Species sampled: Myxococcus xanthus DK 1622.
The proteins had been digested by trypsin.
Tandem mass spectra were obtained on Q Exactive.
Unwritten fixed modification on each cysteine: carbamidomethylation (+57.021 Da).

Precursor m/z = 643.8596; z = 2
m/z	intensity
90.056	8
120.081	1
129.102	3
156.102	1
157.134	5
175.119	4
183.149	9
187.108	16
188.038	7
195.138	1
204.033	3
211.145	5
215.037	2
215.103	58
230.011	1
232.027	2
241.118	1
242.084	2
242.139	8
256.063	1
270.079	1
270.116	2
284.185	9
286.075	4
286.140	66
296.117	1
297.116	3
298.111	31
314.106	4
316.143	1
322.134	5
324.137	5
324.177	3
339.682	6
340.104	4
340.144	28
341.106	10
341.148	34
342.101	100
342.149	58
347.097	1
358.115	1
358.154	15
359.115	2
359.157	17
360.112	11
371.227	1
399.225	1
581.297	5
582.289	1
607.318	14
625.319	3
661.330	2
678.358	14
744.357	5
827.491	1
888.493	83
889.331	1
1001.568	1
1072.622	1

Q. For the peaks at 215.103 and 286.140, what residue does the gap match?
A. That is a gap of 71.037, so it matches alanine (A) (residue mass 71.037).

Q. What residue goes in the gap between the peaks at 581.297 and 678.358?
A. The difference is 97.061, which corresponds to proline (P), residue mass 97.053.

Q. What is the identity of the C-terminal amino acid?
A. The residue is arginine (R).

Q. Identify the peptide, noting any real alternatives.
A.
1. DVAIPIPTASFR (prob. 99%)

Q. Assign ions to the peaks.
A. 120.081 -> F immonium, 175.119 -> y1, 187.108 -> a2, 215.103 -> b2, 286.140 -> b3, 339.682 -> y6^2+, 371.227 -> a4, 399.225 -> b4, 581.297 -> y5, 661.330 -> y6-NH3, 678.358 -> y6, 888.493 -> y8, 1001.568 -> y9, 1072.622 -> y10

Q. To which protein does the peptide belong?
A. Isoquinoline 1-oxidoreductase (BHS09_20225, A0AAE6KTF1), residues 505 to 516; number of other genes with the same peptide: 1.

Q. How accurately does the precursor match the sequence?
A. The mass error is +1.3 ppm, as the calculated m/z is 643.8588.

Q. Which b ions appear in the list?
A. b2, b3 and b4.

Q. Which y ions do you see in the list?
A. y1, y5, y6, y8, y9 and y10.